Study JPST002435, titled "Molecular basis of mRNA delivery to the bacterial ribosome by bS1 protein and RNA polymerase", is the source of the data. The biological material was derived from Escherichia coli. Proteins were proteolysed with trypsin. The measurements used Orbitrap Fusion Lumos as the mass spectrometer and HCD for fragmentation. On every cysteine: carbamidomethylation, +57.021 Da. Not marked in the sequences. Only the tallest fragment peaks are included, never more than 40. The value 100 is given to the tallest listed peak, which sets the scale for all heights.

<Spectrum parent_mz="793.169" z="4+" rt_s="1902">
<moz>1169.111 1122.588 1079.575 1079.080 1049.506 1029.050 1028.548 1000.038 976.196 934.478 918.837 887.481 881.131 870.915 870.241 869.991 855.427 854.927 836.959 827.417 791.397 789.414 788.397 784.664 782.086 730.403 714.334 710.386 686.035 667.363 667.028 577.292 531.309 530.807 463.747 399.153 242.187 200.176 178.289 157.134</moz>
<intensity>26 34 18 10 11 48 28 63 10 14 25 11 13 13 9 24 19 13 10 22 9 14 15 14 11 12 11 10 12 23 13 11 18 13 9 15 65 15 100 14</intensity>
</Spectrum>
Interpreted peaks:
- 1000.038: y(18) 2+
- 1029.050: y(19) 2+ 13C
- 1122.588: y(21) 2+
- 1028.548: y(19) 2+
- 667.363: y(18) 3+ 13C
- 827.417: b(8)
- 1079.575: y(20) 2+ 13C
- 399.153: b(4)-H2O
- 934.478: y(8)
- 667.028: y(18) 3+
- 686.035: y(19) 3+
- 730.403: y(13) 2+
- 887.481: y(16) 2+
- 1049.506: y(9)
- 714.334: b(7)
- 1079.080: y(20) 2+
- 710.386: y(6)
- 836.959: y(15) 2+
Plausible peptides:
1) ESAEPVTIVSTGPQTNVALLLN[Deamidated]SHPELHSK - strong, 90%
Modified residues: deamidation on N22
Share of listed intensity explained: 44%
Order taken from the database: E1-T7, P13-Q14, N16-V17, A18-L21, S23-H24, P25-K30